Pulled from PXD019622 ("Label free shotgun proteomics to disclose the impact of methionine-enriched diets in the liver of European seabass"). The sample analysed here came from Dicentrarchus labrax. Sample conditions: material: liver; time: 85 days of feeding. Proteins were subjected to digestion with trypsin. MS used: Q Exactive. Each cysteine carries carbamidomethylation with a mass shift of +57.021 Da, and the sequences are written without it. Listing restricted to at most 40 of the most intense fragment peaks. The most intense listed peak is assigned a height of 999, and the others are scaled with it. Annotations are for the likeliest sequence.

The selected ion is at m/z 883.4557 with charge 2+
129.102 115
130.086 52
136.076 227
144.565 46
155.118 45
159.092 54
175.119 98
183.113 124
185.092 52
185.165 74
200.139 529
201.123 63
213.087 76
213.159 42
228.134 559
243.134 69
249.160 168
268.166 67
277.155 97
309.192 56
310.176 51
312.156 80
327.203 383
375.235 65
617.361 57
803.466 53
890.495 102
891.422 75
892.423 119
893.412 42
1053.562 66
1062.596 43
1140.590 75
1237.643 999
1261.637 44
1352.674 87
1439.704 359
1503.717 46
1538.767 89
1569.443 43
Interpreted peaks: {"175.119": "y1 +R", "375.235": "y3 +SL", "617.361": "y5 +LE", "803.466": "y7 +SV", "890.495": "y8 +S", "1053.562": "y9 +Y", "1140.590": "y10 +S", "1237.643": "y11 +P", "1352.674": "y12 +D", "1439.704": "y13 +S", "1538.767": "y14 +V", "228.134": "b2 +NL", "327.203": "b3 +V", "309.192": "b3-H2O", "310.176": "b3-NH3", "200.139": "a2", "183.113": "internal SL-H2O", "185.092": "internal PS", "185.165": "internal LV-CO", "201.123": "internal SL", "213.087": "internal DP", "213.159": "internal LV", "243.134": "internal LE", "136.076": "imm Y"}
Call: NLVSDPSYSSVLESLR (confident)
Modifications: none | Mass error: +4.2 ppm | Share of listed intensity explained: 79% | Bond coverage: 11 of 15 | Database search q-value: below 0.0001 | Residues whose order the peaks leave open: N1-L2, S10-V11, L12-E13, S14-L15